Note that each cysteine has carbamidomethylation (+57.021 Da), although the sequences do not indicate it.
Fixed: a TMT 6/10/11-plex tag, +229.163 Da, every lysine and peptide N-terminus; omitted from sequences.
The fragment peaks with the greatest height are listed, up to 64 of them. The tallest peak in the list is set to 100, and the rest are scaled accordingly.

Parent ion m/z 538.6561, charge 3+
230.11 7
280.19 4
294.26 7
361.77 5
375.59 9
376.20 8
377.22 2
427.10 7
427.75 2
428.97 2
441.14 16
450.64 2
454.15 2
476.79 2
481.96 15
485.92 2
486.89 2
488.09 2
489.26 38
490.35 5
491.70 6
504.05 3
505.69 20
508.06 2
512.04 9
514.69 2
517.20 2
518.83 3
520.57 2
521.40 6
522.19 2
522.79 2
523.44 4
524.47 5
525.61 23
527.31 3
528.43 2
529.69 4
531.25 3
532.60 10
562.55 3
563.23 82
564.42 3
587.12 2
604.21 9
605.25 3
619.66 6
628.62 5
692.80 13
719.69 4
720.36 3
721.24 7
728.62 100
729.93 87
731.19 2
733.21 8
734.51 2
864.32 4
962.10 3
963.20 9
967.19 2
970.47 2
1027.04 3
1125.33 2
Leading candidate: KYMEDLK - near certain, 99%
Mods: only the fixed ones | Elemental formula: C65[13C]12H127N12[15N]3O19S | Precursor error: -0.1 ppm | Share of listed intensity explained: 32% | Backbone bonds with an ion: 5 of 6 | Source protein: Glucose 1,6-bisphosphate synthase (Pgm2l1, Q8CAA7)
Ions assigned: 563.23 is b5^2; 489.26 is y2; 441.14 is b3^2; 532.60 is prec-18^3; 375.59 is b2^2; 604.21 is y3; 376.20 is y1; 733.21 is y4; 619.66 is b6^2; 490.35 is y2 iso1; 605.25 is y3 iso1; 377.22 is y1 iso1

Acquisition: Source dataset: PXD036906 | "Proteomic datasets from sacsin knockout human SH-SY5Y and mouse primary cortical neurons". Species of origin: Mus musculus. Protease: trypsin. Dissociation method: CID. Fragment masses are of low resolution, good to about 0.5 m/z.